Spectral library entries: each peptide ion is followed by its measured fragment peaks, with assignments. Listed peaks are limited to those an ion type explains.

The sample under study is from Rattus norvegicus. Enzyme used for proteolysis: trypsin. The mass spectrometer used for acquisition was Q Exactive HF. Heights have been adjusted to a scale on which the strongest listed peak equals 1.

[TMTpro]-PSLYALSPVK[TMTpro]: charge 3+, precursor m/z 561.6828
[136.076 0.82] = Imm-Y
[157.097 0.05] = int(SP-CO)
[157.133 0.02] = int(AL-CO)
[167.081 0.01] = int(SP-H2O)
[169.133 0.16] = int(PV-CO)
[173.128 0.02] = int(SL-CO)
[185.092 0.04] = int(SP)
[185.128 0.02] = int(AL)
[197.128 0.05] = int(PV)
[201.123 0.04] = int(SL)
[207.113 0.02] = int(YA-CO)
[235.108 0.02] = int(YA)
[254.150 0.02] = int(ALS-H2O)
[272.160 0.03] = int(ALS)
[305.214 0.09] = tag ion
[451.320 0.72] = y1+
[461.305 0.03] = a2+
[471.288 0.06] = b2-H2O+
[489.299 0.18] = b2+
[550.388 0.34] = y2+
[574.388 0.12] = a3+
[584.372 0.12] = b3-H2O+
[602.383 1.00] = b3+
[647.441 0.97] = y3+
[716.463 0.03] = y4-H2O+
[734.473 0.29] = y4+
[737.452 0.11] = a4+
[765.446 0.86] = b4+
[808.488 0.08] = a5+
[836.483 0.95] = b5+
[847.556 0.03] = y5+
[921.573 0.02] = a6+
[949.567 0.10] = b6+
[1008.605 0.01] = a7+
[1018.589 0.05] = b7-H2O+
[1036.599 0.05] = b7+
Confidence: 99%

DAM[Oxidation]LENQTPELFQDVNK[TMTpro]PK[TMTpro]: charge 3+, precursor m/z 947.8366
[187.071 0.05] = b2+
[227.102 0.08] = int(PE)
[233.132 0.04] = int(M[Oxidation]L-CO)
[243.109 0.06] = int(NQ)
[261.127 0.05] = int(M[Oxidation]L)
[270.108 0.05] = b3-CH4SO+
[305.214 0.08] = tag ion
[316.096 0.04] = b3-H2O+
[334.106 0.46] = b3+
[340.186 0.08] = int(PEL)
[344.156 0.04] = int(NQT)
[390.169 0.05] = int(M[Oxidation]LE)
[447.190 0.10] = b4+
[451.320 0.06] = y1+
[512.235 0.06] = b5-CH4SO+
[547.862 0.07] = y4++
[548.372 0.66] = y2+
[576.233 0.09] = b5+
[730.341 0.07] = int(PELFQD)
[754.336 0.03] = b7-CH4SO+
[818.334 0.05] = b7+
[902.355 0.04] = b8-NH3+
[980.674 0.14] = y3+
[1094.717 0.17] = y4+
[1193.786 0.24] = y5+
[1308.813 0.21] = y6+
[1419.847 0.07] = y7-NH3+
[1436.872 0.22] = y7+
[1583.939 0.30] = y8+
[1697.022 0.19] = y9+
[1826.073 0.05] = y10+
[1905.094 0.14] = y11-H2O+
[1923.118 1.00] = y11+
[2006.144 0.06] = y12-H2O+
[2134.202 0.07] = y13-H2O+
[2152.224 0.04] = y13+
Confidence: 99%

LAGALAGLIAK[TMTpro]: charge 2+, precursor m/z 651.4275
[157.133 0.09] = a2+
[185.128 0.14] = b2+
[200.103 0.12] = int(AGA)
[242.150 0.48] = b3+
[285.192 0.25] = a4+
[305.214 0.17] = tag ion
[313.187 0.44] = b4+
[451.320 0.85] = y1+
[522.357 1.00] = y2+
[526.334 0.10] = a7+
[554.330 0.15] = b7+
[635.441 0.69] = y3+
[748.525 0.18] = y4+
[805.547 0.66] = y5+
[851.536 0.15] = b10+
[876.583 0.45] = y6+
[989.668 0.10] = y7+
Confidence: 99%